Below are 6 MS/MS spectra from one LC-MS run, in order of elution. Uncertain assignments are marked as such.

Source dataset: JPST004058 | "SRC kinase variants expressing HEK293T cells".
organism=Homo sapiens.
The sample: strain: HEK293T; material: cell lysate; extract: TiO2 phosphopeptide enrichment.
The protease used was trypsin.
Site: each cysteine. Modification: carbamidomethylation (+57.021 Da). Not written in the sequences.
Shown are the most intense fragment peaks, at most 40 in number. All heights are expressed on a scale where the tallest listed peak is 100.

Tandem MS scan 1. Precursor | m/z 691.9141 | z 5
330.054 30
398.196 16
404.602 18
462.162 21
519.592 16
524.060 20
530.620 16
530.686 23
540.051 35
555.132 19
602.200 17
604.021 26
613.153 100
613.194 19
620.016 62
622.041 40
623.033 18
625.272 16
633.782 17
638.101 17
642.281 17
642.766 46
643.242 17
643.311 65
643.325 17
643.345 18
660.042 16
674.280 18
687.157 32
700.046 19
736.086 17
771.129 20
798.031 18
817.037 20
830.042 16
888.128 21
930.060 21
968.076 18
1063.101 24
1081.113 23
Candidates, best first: no peptide assigned

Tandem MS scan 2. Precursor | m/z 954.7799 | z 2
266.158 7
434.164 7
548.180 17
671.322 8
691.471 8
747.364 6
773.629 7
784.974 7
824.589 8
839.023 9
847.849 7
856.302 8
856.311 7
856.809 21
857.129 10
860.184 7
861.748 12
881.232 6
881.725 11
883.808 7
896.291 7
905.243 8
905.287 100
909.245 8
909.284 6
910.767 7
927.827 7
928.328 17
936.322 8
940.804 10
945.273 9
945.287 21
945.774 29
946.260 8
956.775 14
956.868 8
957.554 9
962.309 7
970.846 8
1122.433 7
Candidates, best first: none found

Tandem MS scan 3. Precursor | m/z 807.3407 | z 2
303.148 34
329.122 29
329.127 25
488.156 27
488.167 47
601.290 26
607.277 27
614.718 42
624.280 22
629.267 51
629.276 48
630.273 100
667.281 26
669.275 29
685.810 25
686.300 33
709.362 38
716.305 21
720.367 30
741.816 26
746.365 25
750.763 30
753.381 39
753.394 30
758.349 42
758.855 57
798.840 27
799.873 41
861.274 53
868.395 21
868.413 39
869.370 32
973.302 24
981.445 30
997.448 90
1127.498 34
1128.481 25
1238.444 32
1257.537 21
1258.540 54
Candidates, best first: unknown

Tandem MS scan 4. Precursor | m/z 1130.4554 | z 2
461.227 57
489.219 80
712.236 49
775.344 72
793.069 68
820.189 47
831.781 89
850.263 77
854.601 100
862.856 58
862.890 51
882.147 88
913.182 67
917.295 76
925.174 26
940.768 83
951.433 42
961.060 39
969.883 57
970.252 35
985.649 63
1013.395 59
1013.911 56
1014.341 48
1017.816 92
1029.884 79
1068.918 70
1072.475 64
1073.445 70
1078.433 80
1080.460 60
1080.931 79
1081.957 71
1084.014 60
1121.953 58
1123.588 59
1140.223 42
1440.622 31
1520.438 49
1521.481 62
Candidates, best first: unidentified

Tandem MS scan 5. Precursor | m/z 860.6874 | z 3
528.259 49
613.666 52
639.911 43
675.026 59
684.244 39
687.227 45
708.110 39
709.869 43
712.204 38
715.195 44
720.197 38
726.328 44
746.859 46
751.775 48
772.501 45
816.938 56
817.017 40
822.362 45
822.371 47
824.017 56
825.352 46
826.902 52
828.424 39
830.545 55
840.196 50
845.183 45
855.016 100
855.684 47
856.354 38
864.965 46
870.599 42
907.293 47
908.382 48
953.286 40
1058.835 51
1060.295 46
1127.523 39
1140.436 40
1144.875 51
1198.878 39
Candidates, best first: no reliable match

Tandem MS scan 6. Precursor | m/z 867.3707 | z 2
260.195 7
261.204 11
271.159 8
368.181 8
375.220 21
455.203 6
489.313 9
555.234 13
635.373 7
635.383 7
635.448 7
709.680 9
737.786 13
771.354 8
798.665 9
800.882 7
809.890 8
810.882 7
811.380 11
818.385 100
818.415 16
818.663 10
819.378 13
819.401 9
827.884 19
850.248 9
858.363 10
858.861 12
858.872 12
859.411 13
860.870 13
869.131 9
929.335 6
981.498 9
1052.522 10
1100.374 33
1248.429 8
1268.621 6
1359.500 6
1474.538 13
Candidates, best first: not identified